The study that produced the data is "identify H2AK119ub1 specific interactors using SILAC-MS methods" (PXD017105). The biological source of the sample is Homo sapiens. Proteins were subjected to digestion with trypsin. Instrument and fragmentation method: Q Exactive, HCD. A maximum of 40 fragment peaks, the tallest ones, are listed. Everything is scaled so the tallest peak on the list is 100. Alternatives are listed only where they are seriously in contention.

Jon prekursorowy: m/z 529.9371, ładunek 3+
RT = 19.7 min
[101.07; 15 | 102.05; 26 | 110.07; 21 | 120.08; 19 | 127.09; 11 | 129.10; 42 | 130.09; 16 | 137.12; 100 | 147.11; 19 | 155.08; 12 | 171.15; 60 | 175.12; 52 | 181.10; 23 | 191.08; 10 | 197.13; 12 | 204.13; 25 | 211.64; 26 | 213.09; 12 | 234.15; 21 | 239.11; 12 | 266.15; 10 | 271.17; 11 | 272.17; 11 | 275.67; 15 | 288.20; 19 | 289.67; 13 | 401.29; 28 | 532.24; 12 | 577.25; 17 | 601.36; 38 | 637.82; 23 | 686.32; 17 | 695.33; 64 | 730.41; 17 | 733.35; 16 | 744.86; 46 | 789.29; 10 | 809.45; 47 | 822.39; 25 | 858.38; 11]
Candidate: VVDRD[+57.0215]SEEAEIIR
Confidence: very low
Not ruled out: VVDRDSE[+57.0215]EAEIIR - very low
Same sequence; the site is what is uncertain.
Precursor neutral mass: 1586.789 Da
Peak labels, taking the likeliest candidate:
* 175.12 = y1
* 288.20 = y2
* 401.29 = y3
* 601.36 = y5
* 730.41 = y6
* 637.82 = y10 2+
* 695.33 = y11 2+
* 744.86 = y12 2+
* 858.38 = b7
* 271.17 = y2-NH3
* 686.32 = y11-H2O 2+
* 171.15 = a2
* 102.05 = immonium E